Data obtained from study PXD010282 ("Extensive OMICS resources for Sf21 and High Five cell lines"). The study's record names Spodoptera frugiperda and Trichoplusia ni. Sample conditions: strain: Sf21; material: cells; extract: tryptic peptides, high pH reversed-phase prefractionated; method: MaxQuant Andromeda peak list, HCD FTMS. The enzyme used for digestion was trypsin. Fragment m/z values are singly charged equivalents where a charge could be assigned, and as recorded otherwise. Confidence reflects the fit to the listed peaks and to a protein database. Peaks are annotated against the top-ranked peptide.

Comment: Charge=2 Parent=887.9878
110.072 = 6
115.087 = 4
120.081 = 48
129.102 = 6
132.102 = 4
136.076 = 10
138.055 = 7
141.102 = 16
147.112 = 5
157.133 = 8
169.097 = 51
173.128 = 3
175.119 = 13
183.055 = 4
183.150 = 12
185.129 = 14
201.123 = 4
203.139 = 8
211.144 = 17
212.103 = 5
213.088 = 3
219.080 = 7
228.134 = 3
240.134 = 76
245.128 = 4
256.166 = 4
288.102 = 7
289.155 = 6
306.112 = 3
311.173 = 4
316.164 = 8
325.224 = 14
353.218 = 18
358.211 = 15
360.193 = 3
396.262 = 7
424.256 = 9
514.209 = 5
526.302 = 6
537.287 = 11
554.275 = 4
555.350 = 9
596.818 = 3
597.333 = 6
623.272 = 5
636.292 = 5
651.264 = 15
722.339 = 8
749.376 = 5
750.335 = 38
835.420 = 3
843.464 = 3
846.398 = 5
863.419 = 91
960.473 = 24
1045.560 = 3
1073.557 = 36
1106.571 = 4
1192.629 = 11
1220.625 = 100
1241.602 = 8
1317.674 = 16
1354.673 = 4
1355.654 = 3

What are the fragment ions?
132.10,y1
203.14,y2
555.35,y6
212.10,b2
514.21,b5
651.26,b6
750.34,b7
863.42,b8
960.47,b9
1073.56,b10
537.29,b10(2+)
1220.63,b11
1317.67,b12
185.13,y2-H2O
846.40,b8-NH3
623.27,a6
722.34,a7
835.42,a8
1045.56,a10
1192.63,a11
141.10,int(PA-CO)
169.10,int(PA)
183.15,int(LP-CO)
211.14,int(LP)
240.13,int(PAA)
245.13,int(FP)
256.17,int(AAL)
316.16,int(FPA)
353.22,int(PAAL)
358.21,int(PLF)
424.26,int(PAALA)
526.30,int(PLFPA)
636.29,int(PC[+57.0215]AAHV)
110.07,imm. H
120.08,imm. F

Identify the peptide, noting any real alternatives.
NPC[+57.0215]AAHVLPLFPAALAL
P(correct): 99%

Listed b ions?
b2, b5, b6, b7, b8, b9, b10, b11 and b12.

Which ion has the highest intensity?
The annotation at m/z 1220.625 is b11, which stands for the first 11 residues (NPCAAHVLPLF), charge 1+.